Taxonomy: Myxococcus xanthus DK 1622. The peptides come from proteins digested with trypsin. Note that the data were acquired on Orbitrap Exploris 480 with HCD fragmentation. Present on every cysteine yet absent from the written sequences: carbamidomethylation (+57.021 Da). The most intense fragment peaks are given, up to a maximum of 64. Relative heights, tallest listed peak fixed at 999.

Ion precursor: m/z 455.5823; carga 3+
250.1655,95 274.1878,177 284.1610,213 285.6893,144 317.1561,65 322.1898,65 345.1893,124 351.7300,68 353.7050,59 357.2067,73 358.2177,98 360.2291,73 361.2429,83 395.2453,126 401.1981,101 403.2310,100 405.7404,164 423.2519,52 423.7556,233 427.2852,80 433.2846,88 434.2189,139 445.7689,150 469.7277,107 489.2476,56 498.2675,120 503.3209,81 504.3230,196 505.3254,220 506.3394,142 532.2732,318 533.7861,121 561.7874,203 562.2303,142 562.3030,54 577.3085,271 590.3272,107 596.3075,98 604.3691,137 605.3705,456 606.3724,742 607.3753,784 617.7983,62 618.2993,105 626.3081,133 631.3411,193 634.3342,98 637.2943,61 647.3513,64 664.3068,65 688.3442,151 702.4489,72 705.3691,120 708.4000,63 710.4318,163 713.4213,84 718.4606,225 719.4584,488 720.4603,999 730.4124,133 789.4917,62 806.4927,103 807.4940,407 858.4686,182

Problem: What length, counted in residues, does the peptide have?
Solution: 12 residues in total.

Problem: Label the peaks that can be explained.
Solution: 274.1878 is y2 +VR; 403.2310 is y3 +E; 532.2732 is y4 +E; 631.3411 is y5 +V; 730.4124 is y6 +V; 858.4686 is y7 +Q; 498.2675 is y8++ +H; 533.7861 is y9++ +A; 590.3272 is y10++ +I; 647.3513 is y11++ +N; 618.2993 is b6-NH3

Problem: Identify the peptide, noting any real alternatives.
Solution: ANIAHQVVEEVR
Probability correct: 0.99